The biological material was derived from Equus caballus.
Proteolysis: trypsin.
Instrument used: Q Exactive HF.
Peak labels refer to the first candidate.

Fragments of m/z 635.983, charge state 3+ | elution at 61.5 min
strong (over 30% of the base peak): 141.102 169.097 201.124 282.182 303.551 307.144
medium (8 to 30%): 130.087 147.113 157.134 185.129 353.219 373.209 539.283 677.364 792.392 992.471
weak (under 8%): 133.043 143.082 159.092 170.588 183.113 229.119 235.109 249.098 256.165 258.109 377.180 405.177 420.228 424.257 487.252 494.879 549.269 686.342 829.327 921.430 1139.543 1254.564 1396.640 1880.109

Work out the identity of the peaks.
147.11: y1 +K, 307.14: y2 +C[Carbamidomethyl], 420.23: y3 +I, 549.27: y4 +E, 677.36: y5 +K, 792.39: y6 +D, 921.43: y7 +E, 992.47: y8 +A, 1139.54: y9 +F, 1254.56: y10 +D, 1396.64: y12 +AA, 229.12: b2 +DL, 130.09: y1-NH3, 201.12: a2, 256.17: int. ALA, 258.11: int. AAD, 282.18: int. LPA, 353.22: int. PALA, 405.18: int. AADF, 424.26: int. PALAA, 539.28: int. PALAAD, 133.04: immonium C(cam)

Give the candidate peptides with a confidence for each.
DLPALAADFAEDKEIC[Carbamidomethyl]K (99%)

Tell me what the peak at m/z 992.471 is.
Ion y8 is the peak at m/z 992.471: the last 8 residues (AEDKEICK), charge 1+.

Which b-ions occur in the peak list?
b2.